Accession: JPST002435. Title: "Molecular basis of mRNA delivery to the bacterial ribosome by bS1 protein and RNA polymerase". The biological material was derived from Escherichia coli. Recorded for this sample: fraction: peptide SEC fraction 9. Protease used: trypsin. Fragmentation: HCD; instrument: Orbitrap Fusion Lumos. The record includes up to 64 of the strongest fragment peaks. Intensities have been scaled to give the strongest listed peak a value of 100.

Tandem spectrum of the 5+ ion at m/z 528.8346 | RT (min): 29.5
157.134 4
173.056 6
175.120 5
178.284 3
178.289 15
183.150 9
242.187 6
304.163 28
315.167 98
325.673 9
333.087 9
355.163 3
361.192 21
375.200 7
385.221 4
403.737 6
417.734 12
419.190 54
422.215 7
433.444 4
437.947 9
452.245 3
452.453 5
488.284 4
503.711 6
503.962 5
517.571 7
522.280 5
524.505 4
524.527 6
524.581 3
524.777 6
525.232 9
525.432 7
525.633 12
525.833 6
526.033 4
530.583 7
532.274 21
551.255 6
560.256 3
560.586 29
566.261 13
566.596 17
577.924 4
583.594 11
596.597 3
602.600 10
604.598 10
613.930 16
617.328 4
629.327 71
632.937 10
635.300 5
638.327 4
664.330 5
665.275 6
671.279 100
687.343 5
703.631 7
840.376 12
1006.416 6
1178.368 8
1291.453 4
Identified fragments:
GD internal	173.06
y1	175.12
y2	304.16
y5(2+)	315.17
b5(2+)	325.67
C(cam)GD internal	333.09
b6(2+)	361.19
b3	385.22
b7(2+)	417.73
y3	419.19
b8-18(2+)	452.25
b13(3+)	517.57
b4	522.28
parent-18(5+)	525.23
parent-17(5+)	525.43
parent-17(5+) iso1	525.63
parent-17(5+) iso2	525.83
parent-17(5+) iso3	526.03
y4	532.27
b14(3+)	560.59
b15(3+)	613.93
y5	629.33
b16(3+)	632.94
b17(3+)	671.28
b18(3+)	703.63
b14(2+)	840.38
b17(2+)	1006.42
Leading candidate: RLN(deam)HQAISATHC(cam)C(cam)EC(cam)GDPIDER (95%)
Calculated monoisotopic mass: 2639.1275 Da; Precursor mass error: +3.4 ppm; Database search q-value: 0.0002; Observed mass: 2639.137 Da; Order not fixed by the main ion series: R1-N3, S8-C13